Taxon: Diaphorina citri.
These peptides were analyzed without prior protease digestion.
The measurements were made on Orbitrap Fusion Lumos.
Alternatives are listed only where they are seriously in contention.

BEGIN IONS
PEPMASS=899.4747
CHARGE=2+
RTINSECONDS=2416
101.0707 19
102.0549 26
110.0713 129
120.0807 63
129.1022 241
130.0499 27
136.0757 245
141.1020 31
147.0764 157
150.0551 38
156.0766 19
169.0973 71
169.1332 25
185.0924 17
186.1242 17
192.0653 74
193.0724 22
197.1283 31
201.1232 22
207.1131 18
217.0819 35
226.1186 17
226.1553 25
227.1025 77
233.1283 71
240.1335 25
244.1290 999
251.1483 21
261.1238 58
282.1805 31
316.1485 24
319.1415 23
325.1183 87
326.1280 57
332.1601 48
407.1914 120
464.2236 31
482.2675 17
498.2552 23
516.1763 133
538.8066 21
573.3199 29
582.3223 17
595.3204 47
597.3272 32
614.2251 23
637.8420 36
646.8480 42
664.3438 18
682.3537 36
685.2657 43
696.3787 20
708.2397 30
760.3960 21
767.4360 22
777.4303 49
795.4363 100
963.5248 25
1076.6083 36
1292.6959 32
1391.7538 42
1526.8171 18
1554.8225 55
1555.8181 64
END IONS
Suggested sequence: DTKHLSLPAISEVYPQ
Confidence: 99%
Could also be: none found
Modifications: none
Molecular formula: C81H128N20O26
Monoisotopic mass: 1796.9309 Da
Precursor mass error: +2.2 ppm
Matched intensity: 73%
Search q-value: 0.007
Protein's organism: Diaphorina citri
Observed mass: 1796.935 Da
Fragment ions: y2 at 244.1290, Imm-Y at 136.0757, y1 at 147.0764, Imm-H at 110.0713, y3 at 407.1914, b7 at 795.4363, y2-17 at 227.1025, internal-YP-28 at 233.1283, internal-PA at 169.0973, b14+i at 1555.8181, internal-YP at 261.1238, b14 at 1554.8225, b7-18 at 777.4303, b5 at 595.3204, b12^2 at 646.8480, b13 at 1391.7538, b10 at 1076.6083, b6 at 682.3537, b12-18^2 at 637.8420, b2 at 217.0819, b12 at 1292.6959, internal-PAISEV at 597.3272, b4-18 at 464.2236, internal-PA-28 at 141.1020, internal-LPA at 282.1805, b11-18^2 at 573.3199, y1-17 at 130.0499, Imm-E at 102.0549, b9 at 963.5248, internal-SEV at 316.1485, internal-PAISE at 498.2552, internal-LS at 201.1232, a7 at 767.4360, internal-HL at 251.1483, b10^2 at 538.8066, b13^2 at 696.3787, Imm-Q at 101.0707, a14 at 1526.8171, b6-18 at 664.3438, b11^2 at 582.3223, y2-18 at 226.1186, b9^2 at 482.2675